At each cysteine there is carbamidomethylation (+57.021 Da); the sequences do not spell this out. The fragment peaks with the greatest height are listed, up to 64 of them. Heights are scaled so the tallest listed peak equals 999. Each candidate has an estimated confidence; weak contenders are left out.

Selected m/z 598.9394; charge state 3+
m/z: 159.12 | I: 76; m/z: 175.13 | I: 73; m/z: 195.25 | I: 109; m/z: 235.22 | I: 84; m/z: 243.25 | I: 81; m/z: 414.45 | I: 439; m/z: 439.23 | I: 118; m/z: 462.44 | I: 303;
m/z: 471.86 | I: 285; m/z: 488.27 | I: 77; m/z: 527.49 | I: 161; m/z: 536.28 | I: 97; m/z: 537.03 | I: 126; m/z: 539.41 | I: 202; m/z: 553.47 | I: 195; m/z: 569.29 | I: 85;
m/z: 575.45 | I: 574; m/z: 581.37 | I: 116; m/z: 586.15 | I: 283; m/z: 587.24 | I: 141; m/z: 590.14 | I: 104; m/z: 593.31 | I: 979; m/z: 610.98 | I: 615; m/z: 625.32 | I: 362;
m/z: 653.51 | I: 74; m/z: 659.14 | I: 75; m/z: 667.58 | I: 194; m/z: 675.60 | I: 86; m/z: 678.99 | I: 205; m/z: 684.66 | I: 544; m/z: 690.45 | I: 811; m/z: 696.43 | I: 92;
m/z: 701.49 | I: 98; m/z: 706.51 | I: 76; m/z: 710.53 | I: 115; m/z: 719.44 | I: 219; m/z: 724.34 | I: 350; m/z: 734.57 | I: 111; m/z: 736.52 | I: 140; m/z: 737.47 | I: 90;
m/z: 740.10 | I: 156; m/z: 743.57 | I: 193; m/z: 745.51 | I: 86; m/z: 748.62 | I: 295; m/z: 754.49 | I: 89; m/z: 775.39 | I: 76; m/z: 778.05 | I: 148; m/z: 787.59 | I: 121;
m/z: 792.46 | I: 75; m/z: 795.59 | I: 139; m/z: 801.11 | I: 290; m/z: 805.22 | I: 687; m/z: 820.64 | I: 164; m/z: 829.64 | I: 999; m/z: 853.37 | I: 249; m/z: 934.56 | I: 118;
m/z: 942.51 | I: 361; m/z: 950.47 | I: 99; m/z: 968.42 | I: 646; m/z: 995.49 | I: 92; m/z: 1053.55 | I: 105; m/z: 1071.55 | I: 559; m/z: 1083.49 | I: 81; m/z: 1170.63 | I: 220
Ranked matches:
1. HGDEWVEDHDLSSLR, 99%
Mods: none | Molecular formula: C76H111N23O28 | Calculated monoisotopic mass: 1793.7969 Da | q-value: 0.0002 | Observed mass: 1793.796 Da
Peak identities: 175.13 [y1 +R], 462.44 [y4 +SSL], 575.45 [y5 +L], 690.45 [y6 +D], 414.45 [y7++ +H], 942.51 [y8 +D], 471.86 [y8++], 1071.55 [y9 +E], 536.28 [y9++], 1170.63 [y10 +V], 586.15 [y10++], 678.99 [y11++ +W], 743.57 [y12++ +E], 801.11 [y13++ +D], 829.64 [y14++ +G], 195.25 [b2 +HG], 439.23 [b4 +DE], 625.32 [b5 +W], 724.34 [b6 +V], 853.37 [b7 +E], 968.42 [b8 +D], 610.98 [b10++ +HD], 667.58 [b11++ +L], 754.49 [b13++ +SS], 1053.55 [y9-H2O], 527.49 [y9-H2O++], 734.57 [y12-H2O++], 745.51 [b13-H2O++], 553.47 [b9++ or y14+++], 593.31 [precursor-H2O+++], 159.12 [imm(W)]

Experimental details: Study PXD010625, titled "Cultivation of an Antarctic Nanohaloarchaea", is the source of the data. Cell pellet bead-beaten in RIPA buffer; proteins separated on 3-8% Tris-acetate gel, silver-stained, sliced by size range, reduced, alkylated, trypsin-digested in gel; nanoLC-MS/MS on Orbitrap Fusion Lumos. Recorded for this sample: run type: fraction series; organism: Candidatus Nanohaloarchaeum antarcticus with Halorubrum lacusprofundi (enrichment co-culture); material: cells (whole cell protein extract); extract: SDS-PAGE gel slice, in-gel trypsin digest; fraction: gel slice 95-175 kDa. The digestion used trypsin. Measurements were performed with Orbitrap Fusion Lumos as the instrument. Expect fragment mass errors of up to 0.5 m/z.